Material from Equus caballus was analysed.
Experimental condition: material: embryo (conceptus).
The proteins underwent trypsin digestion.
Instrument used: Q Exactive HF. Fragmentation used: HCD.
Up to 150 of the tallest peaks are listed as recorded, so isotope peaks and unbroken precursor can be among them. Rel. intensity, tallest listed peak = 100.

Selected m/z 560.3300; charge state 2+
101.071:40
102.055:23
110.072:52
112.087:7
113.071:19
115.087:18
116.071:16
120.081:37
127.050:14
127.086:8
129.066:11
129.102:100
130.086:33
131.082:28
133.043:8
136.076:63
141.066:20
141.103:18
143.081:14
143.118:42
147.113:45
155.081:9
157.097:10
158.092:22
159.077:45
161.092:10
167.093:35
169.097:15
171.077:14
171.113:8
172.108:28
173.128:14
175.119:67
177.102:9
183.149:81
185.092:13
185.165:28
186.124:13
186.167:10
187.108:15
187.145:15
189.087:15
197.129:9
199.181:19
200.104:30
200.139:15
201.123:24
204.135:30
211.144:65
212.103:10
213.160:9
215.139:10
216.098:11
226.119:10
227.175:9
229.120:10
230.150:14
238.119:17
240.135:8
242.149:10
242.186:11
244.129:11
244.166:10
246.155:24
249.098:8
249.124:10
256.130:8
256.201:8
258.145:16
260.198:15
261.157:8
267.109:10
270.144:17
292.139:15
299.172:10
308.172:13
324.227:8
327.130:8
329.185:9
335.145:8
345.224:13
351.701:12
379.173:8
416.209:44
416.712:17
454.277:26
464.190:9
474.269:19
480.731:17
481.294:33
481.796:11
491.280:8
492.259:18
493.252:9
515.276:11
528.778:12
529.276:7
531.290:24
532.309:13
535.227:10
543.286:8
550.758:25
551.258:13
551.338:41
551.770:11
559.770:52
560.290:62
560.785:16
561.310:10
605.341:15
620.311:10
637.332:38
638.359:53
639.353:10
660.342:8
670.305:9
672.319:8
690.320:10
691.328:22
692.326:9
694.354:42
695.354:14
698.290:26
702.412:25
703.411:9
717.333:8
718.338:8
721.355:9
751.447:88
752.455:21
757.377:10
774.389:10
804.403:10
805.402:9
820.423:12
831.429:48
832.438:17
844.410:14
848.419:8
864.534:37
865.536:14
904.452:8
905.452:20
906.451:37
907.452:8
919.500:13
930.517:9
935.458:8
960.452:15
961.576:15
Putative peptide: GTPLISPH(cam)IK
How sure: 0.90
Mods: carbamidomethylation on H8; Elemental formula: C51H86N14O14; Theoretical neutral mass: 1118.6448 Da; Mass error: +0.6 ppm; Share of listed intensity explained: 25%; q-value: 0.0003; Protein match: Fatty acid synthase (FASN, F7DDN1); Residues: 904-913; Organism: Equus caballus; Neutral mass: 1118.645 Da; Residues the ladder does not order: G1-T2
Peak assignments:
110.072: immonium H
129.102: y1-H2O
130.086: y1-NH3
131.082: a2
141.066: b2-H2O
147.113: y1
159.077: b2
238.119: b3-H2O
242.186: y2-H2O
256.130: b3
260.198: y2
324.227: internal PLI
379.173: internal SPH(cam)
454.277: y3
481.294: y8++
481.796: y8++ M+1
492.259: internal ISPH(cam)
551.338: y4
638.359: y5
751.447: y6
752.455: y6 M+1
864.534: y7
865.536: y7 M+1
961.576: y8